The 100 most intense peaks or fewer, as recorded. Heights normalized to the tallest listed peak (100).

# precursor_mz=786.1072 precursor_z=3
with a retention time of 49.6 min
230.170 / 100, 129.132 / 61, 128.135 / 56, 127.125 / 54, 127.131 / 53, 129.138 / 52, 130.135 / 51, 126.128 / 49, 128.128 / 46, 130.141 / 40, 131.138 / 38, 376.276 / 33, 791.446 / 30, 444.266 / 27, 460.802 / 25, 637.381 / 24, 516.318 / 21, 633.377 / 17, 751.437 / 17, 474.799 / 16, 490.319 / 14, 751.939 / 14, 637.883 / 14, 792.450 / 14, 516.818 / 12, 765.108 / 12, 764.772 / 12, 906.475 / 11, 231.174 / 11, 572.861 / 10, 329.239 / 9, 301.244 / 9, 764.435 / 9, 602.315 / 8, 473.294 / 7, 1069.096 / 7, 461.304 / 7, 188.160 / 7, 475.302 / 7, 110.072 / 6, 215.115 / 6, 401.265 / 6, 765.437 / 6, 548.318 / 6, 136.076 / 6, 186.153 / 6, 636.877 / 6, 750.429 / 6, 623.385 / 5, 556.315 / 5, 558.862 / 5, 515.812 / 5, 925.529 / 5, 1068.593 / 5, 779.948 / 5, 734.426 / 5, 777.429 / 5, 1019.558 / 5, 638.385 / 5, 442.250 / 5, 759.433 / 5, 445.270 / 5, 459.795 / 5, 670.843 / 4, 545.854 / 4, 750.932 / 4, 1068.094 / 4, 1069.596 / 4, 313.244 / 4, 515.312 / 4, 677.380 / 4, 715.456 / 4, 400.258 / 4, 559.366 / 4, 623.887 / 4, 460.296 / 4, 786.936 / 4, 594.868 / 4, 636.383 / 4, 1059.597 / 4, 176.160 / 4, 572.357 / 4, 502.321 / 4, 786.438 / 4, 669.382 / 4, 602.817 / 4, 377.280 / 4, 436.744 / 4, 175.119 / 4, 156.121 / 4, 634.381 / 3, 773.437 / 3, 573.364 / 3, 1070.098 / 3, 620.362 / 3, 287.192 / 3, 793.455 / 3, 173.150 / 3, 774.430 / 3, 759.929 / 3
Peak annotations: 126.13 = tag reporter, 127.13 = tag reporter, 127.13 = tag reporter, 128.13 = tag reporter, 128.14 = tag reporter, 129.13 = tag reporter, 129.14 = tag reporter, 130.14 = tag reporter, 130.14 = tag reporter, 131.14 = tag reporter, 230.17 = whole tag, 231.17 = whole tag 13C, 301.24 = a1, 329.24 = b1, 376.28 = y1, 377.28 = y1 13C, 401.27 = b3++, 444.27 = b2, 445.27 = b2 13C, 473.29 = y2-NH3, 474.80 = b4++, 475.30 = b4++ 13C, 490.32 = y2, 548.32 = b5++, 620.36 = internal DK[TMT6plex]F, 633.38 = y3, 634.38 = y3 13C, 669.38 = b7++, 734.43 = y4, 764.77 = precursor-CH4SO+++, 765.11 = precursor-CH4SO+++ 13C, 765.44 = precursor-CH4SO+++ 13C2, 773.44 = y5-H2O, 791.45 = y5, 792.45 = y5 13C, 793.46 = y5 13C2, 906.48 = y6, 1019.56 = y7
Proposed peptides:
#1 [TMT6plex]-VDK[TMT6plex]FM[Oxidation]IELDGTE[Methyl]NK[TMT6plex] (90%)
PTMs: a TMT 6/10/11-plex tag on the N-terminus, a TMT 6/10/11-plex tag on K3, oxidation on M5, methylation on E12 and a TMT 6/10/11-plex tag on K14 | Formula: C96[13C]12H177N20[15N]3O32S | Precursor error: +1.4 ppm | Intensity explained: 70% | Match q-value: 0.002 | From protein: Beta-enolase (Eno3, P21550) | Residues: 90-103 | Taxon: Mus musculus

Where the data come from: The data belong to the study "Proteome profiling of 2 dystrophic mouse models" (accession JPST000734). The sample was obtained from Mus musculus. Experimental condition: strain: C57BL/6 background; material: tibialis anterior muscle; health: mixed: healthy and Duchenne muscular dystrophy models; time: 16 weeks of age; multiplexed genotypes: wild type, mdx, mdx52 (3 mice each); fraction: IEF fraction 53. Protease: trypsin. Note that the data were acquired on Q Exactive with HCD fragmentation.